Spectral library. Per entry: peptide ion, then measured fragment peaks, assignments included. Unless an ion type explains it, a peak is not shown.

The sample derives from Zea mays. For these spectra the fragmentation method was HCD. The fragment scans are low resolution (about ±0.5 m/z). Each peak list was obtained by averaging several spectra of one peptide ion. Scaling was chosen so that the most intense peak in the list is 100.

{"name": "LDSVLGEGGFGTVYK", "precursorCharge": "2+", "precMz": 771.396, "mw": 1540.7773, "Mz": [147.15,201.20,229.21,298.21,310.22,316.25,387.31,397.32,409.27,415.31,567.46,828.55,829.52,957.61,1014.58,1015.56,1127.65,1128.65], "y": [17,19,48,70,23,40,15,35,16,20,18,45,26,19,100,69,53,42], "label": ["y1","a2","b2","b3-H2O","y2","b3","a4","b4-H2O","y3","b4","y5 or b6-H2O","y8","y8+i","y9","y10","y10+i","y11","y11+i"]}
Estimated confidence: almost certain, 99%

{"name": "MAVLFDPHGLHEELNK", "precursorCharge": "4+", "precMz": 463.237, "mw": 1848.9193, "Mz": [120.20,129.12,147.13,175.09,203.13,244.18,261.19,302.14,391.98,538.80,587.46,632.40,718.56,769.46,939.56], "y": [21,58,23,82,61,25,42,24,39,52,100,18,18,21,56], "label": ["Imm-F","y1-H2O","y1","a2","b2","y2-NH3","y2","b3","y10³⁺","y9²⁺","y10²⁺","y5","y12²⁺","y6","y8"]}
Estimated confidence: almost certain, 99%

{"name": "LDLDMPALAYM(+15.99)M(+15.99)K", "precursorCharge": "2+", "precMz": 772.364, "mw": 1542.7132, "Mz": [147.16,201.18,229.16,342.23,439.28,441.28,457.29,478.85,604.29,675.38,788.50,859.56,956.52,957.52,1087.60], "y": [14,38,70,17,14,20,53,21,25,25,19,14,100,35,14], "label": ["y1","a2","b2","b3","b4-H2O","y3","b4","y8²⁺","y4","y5","y6","y7","y8","y8+i","y9"]}
Estimated confidence: almost certain, 99%

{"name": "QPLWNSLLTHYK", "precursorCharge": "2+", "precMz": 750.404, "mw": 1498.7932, "Mz": [147.10,159.10,209.12,310.19,447.35,508.35,548.37,549.43,622.47,661.49,662.45,709.38,742.30,774.56,861.57,862.53,958.63,975.64,976.60,1161.66], "y": [17,100,14,20,26,21,38,15,12,27,14,12,33,15,35,24,19,55,34,13], "label": ["y1","Imm-W","b2-NH3","y2","y3","b4-NH3","y4","y4+i","b5-NH3","y5","y5+i","b6-NH3","p-NH3²⁺","y6","y7","y7+i","y8-NH3","y8","y8+i","y9"]}
Estimated confidence: almost certain, 99%

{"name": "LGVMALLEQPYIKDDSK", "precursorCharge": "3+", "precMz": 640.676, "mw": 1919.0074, "Mz": [171.08,216.19,242.15,270.11,349.15,373.16,464.17,592.26,705.35,826.10,947.43,965.45,966.43,1075.50,1076.48,1077.47,1093.50,1204.51,1222.54,1223.52,1335.62,1336.68], "y": [28,8,13,39,10,15,19,30,16,27,13,100,55,9,24,13,11,6,21,14,14,11], "label": ["b2","y2-H2O","a3","b3","y3","a4","y4","y5","y6","y14²⁺","y8-H2O","y8","y8+i","y9-H2O","y9-NH3","y9-NH3+i","y9","y10-H2O","y10","y10+i","y11","y11+i"]}
Estimated confidence: almost certain, 99%